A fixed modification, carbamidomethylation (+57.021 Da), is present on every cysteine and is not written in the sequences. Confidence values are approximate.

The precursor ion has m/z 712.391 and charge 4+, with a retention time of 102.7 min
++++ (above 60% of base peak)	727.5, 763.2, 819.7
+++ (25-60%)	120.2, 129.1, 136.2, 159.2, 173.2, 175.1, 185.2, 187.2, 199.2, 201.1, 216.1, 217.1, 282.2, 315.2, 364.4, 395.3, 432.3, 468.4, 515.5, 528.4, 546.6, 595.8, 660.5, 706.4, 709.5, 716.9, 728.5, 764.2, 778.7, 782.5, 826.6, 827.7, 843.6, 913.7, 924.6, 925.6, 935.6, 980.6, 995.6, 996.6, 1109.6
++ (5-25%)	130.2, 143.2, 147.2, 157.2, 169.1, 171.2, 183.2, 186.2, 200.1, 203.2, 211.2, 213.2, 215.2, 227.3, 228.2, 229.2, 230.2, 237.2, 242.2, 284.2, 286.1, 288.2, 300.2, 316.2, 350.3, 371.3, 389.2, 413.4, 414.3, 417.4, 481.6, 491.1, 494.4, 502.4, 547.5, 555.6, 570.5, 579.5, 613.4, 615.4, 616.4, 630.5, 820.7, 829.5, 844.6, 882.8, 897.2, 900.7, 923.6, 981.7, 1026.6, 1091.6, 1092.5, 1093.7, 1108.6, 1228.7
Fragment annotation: 175.1 y1+ +R | 515.5 y5+ | 630.5 y6+ +D | 727.5 y7+ +P | 364.4 y7++ | 826.6 y8+ +V | 1026.6 y10+ +TV | 171.2 b2+ +VA | 286.1 b3+ +D | 579.5 b12++ | 1228.7 b13+ +A | 613.4 y6-NH3+ | 935.6 b10-H2O+ | 143.2 a2+ | 120.2 immonium F | 728.5 y7+ isotope
Putative peptide: VADHTGVTATFGAPLAPTLTVVPDALVGR, probability 90%
Mods: none; Matched intensity: 20%; Taxon: Mycolicibacterium smegmatis; Measured neutral mass: 2845.535 Da; Stretches of unproven order: V1-A2, H4-G12, P14-L19, T20-V21, A25-G28

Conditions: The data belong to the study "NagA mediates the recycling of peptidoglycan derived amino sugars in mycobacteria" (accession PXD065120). The material is from Mycolicibacterium smegmatis. Recorded for this sample: material: whole cells; medium: Middlebrook 7H9; time: mid-exponential phase (OD600 0.8); genotype: wild type. The enzyme used for digestion was trypsin. Note that the instrument was Orbitrap Fusion. MS2 resolution: low (0.5 m/z tolerance).